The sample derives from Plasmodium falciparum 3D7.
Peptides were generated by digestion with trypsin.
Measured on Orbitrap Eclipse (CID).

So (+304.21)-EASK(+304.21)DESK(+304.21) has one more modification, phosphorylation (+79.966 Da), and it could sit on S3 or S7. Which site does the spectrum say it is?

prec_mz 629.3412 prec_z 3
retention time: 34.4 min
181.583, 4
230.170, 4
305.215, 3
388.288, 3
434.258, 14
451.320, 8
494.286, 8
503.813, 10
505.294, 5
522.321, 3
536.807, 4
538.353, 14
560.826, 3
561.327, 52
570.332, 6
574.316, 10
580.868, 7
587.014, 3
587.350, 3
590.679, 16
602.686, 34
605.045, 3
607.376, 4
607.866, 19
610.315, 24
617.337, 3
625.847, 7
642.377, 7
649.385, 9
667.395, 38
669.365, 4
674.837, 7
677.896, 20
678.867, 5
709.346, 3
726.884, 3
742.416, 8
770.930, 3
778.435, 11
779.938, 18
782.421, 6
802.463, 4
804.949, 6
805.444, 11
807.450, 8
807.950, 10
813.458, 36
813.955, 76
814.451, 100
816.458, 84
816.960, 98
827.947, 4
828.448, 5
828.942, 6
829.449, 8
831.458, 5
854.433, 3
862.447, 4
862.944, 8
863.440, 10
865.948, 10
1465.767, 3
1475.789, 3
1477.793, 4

Agreement with y5^2 at 607.866, b5^2 at 610.315 and y3 at 667.395 is found for S3 but not for S7. S3 carries the modification: (+304.21)-EAS(+79.97)K(+304.21)DESK(+304.21).

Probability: 99%
Annotated peaks:
ion	m/z
whole tag	305.215
b1	434.258
y1	451.320
b4-H3PO4^2	503.813
b2	505.294
y2	538.353
b5-H3PO4^2	561.327
b3-H3PO4	574.316
y5^2	607.866
b5^2	610.315
b6-H3PO4^2	625.847
y6-H3PO4^2	642.377
y3-H2O	649.385
y3	667.395
b7-H3PO4^2	669.365
b6^2	674.837
y7-H3PO4^2	677.896
b7-H2O^2	709.346
y7^2	726.884
y4	782.421